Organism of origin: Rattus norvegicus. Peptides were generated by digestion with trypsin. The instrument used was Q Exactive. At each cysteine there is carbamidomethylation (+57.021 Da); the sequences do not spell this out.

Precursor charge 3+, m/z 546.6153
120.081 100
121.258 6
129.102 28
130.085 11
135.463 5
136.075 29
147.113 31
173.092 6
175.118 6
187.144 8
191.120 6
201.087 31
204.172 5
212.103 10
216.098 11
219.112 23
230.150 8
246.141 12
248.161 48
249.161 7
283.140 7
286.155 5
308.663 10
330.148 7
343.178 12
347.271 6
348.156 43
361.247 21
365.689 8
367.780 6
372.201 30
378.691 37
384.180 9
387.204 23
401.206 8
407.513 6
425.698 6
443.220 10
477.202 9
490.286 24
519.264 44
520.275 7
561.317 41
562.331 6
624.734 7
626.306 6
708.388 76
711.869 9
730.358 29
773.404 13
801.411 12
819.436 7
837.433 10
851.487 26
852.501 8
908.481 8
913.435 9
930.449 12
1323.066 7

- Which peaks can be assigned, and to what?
  147.113,y1 +K
248.161,y2 +T
361.247,y3 +I
490.286,y4 +E
561.317,y5 +A
708.388,y6 +F
837.433,y7 +E
908.481,y8 +A
711.869,y12^2+
216.098,b2 +SQ
372.201,b3 +R
519.264,b4 +F
308.663,b5^2+ +P
730.358,b6 +N
365.689,b6^2+
801.411,b7 +A
401.206,b7^2+
930.449,b8 +E
129.102,y1-H2O
130.085,y1-NH3
230.150,y2-H2O
819.436,y7-H2O
773.404,a7
173.092,int AE-CO
191.120,int FA-CO
201.087,int AE
212.103,int PN
219.112,int FA
283.140,int PNA
330.148,int AEF-H2O
348.156,int AEF
477.202,int EFAE
120.081,immonium F

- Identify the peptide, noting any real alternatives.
  SQRFPNAEFAEITK
Certainty: 99%
Alternative assignments: none